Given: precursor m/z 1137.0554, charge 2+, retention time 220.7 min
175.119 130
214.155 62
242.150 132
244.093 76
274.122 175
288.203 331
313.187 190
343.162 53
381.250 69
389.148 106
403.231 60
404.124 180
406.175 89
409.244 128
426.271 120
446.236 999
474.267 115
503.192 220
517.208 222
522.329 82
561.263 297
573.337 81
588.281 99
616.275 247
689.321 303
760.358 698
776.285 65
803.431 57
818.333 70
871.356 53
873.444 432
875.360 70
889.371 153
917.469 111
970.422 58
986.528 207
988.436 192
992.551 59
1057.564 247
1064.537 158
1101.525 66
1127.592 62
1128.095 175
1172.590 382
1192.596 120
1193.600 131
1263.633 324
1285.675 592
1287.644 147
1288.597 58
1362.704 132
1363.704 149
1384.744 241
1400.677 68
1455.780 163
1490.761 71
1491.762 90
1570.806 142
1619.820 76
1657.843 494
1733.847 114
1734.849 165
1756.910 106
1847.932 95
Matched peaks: 175.119: y_1, 446.236: y_4, 561.263: y_5, 689.321: y_6, 760.358: y_7, 873.444: y_8, 986.528: y_9, 1057.564: y_10, 1172.590: y_11, 1285.675: y_12, 1384.744: y_13, 1455.780: y_14, 1570.806: y_15, 1657.843: y_16, 1756.910: y_17, 274.122: b_2, 389.148: b_3, 517.208: b_4, 616.275: b_5, 818.333: b_7, 889.371: b_8, 988.436: b_9, 1101.525: b_10, 1400.677: b_13, 871.356: b_8-H2O, 970.422: b_9-H2O, 588.281: a_5, 244.093: DQ internal, 343.162: DQV internal, 404.124: C[Carbamidomethyl]DQ internal, 503.192: C[Carbamidomethyl]DQV internal
Suggested sequence: IC[Carbamidomethyl]DQVSDAVLDALLAQDPSSR (99%)
Formula: C94H157N27O36S
Error: -1.9 ppm
Share of listed intensity explained: 66%
Measured neutral mass: 2272.096 Da
Probably mixed in: QLALLDQQVAQFNTEVADLR/2 at m/z 1136.61, with 242.150: b_2, 288.203: y_2, 313.187: b_3, 403.231: y_3, 426.271: b_4, 474.267: y_4, 573.337: y_5, 803.431: y_7, 917.469: y_8, 1064.537: y_9, 1192.596: y_10, 1263.633: y_11, 1362.704: y_12, 1490.761: y_13, 1733.847: y_15

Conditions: Experimental condition: organism: Synechococcus; treatment: cyanophage infection. Peptides were generated by digestion with trypsin. The fragmentation method was HCD, and the measurements were made on Q Exactive.